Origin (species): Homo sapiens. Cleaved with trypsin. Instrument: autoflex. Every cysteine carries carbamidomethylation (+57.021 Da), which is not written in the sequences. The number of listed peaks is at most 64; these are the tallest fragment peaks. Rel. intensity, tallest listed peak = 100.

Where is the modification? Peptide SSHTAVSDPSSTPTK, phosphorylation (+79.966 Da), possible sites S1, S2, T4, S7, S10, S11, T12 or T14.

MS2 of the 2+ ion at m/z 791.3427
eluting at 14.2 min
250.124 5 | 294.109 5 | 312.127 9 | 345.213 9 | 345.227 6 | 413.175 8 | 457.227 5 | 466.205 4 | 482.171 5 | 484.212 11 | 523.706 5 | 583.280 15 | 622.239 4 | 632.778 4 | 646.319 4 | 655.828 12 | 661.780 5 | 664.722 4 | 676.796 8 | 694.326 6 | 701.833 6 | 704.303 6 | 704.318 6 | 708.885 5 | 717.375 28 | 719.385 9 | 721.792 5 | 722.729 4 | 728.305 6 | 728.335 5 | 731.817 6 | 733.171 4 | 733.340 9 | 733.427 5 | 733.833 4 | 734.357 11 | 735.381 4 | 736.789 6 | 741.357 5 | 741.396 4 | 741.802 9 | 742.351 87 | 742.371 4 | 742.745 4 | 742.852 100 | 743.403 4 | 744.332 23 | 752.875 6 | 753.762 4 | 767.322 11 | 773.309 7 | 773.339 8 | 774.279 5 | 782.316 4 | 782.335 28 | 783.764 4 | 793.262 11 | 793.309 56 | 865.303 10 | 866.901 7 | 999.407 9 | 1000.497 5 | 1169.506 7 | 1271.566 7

The observation of b5 at 484.212, b6 at 583.280 and y9 at 999.407 is consistent with S7 and inconsistent with T4. The observation of y7 at 717.375 and b8 at 865.303 is consistent with S7 and inconsistent with S10. Compatible with y7 at 717.375 and b8 at 865.303: S7. Not compatible: S11. The modification is assigned to S7: SSHTAVS[Phospho]DPSSTPTK.

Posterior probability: 99%
Assignments:
parent-H3PO4++ iso1	742.852
parent-H3PO4++	742.351
y7	717.375
parent-H2O++	782.335
b6	583.280
b8-H3PO4	767.322
b5	484.212
b8	865.303
y9	999.407
b3	312.127
y3	345.213
b4	413.175
y11	1169.506
y13++	704.318
y10-H3PO4	1000.497
b5-H2O	466.205